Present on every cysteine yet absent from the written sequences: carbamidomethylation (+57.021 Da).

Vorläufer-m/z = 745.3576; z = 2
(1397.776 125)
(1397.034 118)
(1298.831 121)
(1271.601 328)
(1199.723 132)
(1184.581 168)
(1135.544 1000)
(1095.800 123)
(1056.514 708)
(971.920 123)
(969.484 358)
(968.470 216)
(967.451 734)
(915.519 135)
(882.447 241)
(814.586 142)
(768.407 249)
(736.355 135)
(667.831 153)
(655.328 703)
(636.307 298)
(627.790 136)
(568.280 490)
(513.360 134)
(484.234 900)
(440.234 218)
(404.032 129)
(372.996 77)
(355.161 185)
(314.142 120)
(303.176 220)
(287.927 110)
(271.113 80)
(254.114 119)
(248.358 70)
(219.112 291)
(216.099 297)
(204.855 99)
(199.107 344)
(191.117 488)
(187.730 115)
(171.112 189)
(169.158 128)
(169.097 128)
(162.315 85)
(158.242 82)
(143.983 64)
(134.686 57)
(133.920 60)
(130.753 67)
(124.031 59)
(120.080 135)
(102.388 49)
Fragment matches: [(1056.514, "y9"), (655.328, "y5"), (191.117, "a2"), (969.484, "y8"), (1271.601, "y11"), (636.307, "y11^2+"), (219.112, "b2"), (768.407, "y6"), (882.447, "y7"), (303.176, "y2"), (440.234, "y3"), (1184.581, "y10"), (627.790, "y11-NH3^2+"), (120.080, "imm. F"), (736.355, "p-H2O^2+")]
Suggested sequence: AFSQSSNLSQHQR
Confidence in the match: 99%
Chemical formula: C61H96N22O22 | Explained intensity: 39% | Backbone bonds with an ion: 9 of 12

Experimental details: Sample details: run type: standard. Fragmented using HCD. These are synthetic peptides, not a digest.